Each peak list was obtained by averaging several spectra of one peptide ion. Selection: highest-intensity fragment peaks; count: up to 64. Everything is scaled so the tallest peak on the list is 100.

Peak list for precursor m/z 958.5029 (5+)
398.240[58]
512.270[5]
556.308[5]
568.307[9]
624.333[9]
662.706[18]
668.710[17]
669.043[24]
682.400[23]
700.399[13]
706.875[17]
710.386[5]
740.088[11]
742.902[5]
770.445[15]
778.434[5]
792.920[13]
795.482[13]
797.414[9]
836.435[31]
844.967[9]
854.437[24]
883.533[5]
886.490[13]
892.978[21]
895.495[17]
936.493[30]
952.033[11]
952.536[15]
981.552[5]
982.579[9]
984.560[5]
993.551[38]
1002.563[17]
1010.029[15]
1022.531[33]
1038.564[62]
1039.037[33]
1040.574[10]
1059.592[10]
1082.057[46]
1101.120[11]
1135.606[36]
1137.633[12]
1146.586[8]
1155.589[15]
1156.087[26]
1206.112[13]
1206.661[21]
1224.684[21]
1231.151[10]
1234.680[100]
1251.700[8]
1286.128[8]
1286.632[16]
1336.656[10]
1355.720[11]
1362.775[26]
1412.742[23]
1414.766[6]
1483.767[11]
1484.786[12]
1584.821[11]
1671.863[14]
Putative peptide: Q[-17.0265]VTLRESGPALVKPTQTLTLTC[+57.0215]TFSGFSLSTAGMSVGWIRQPPGK
How sure: 99%
PTMs: cyclisation to pyroglutamate on Q1 and carbamidomethylation on C22 | Calculated monoisotopic mass: 4787.4779 Da | Intensity explained: 80% | Bonds covered: 29 of 44 | Order taken from the database: Q1-E6, P9-A10, P14-Q16, S25-G26, S35-G37, R40-Q41, P42-K45
What each peak is: 398.24 y4 | 568.31 b11 2+ | 668.71 b19 3+ | 669.04 b19 3+ M+1 | 682.40 y6 | 706.88 y13 2+ | 710.39 b6 | 740.09 b21 3+ | 792.92 y15 2+ | 795.48 y7 | 797.41 b7 | 836.44 y16 2+ | 844.97 b16 2+ | 854.44 b8 | 886.49 b17-H2O 2+ | 892.98 y17 2+ | 895.50 b17 2+ | 936.49 y18 2+ | 952.03 b18 2+ | 952.54 b18 2+ M+1 | 981.55 y8 | 993.55 b19-H2O 2+ | 1002.56 b19 2+ | 1010.03 y19 2+ | 1022.53 b10 | 1082.06 y21 2+ | 1101.12 b21-NH3 2+ | 1135.61 b11 | 1146.59 y22-H2O 2+ | 1155.59 y22 2+ | 1156.09 y22 2+ M+1 | 1206.11 y23 2+ | 1206.66 y11-H2O | 1224.68 y11 | 1231.15 b23-H2O 2+ | 1234.68 b12 | 1286.13 y24 2+ | 1286.63 y24 2+ M+1 | 1336.66 y25 2+ | 1355.72 y12 | 1362.78 b13 | 1412.74 y13 | 1483.77 y14 | 1484.79 y14 M+1 | 1584.82 y15 | 1671.86 y16

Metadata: Spectra were acquired by HCD fragmentation.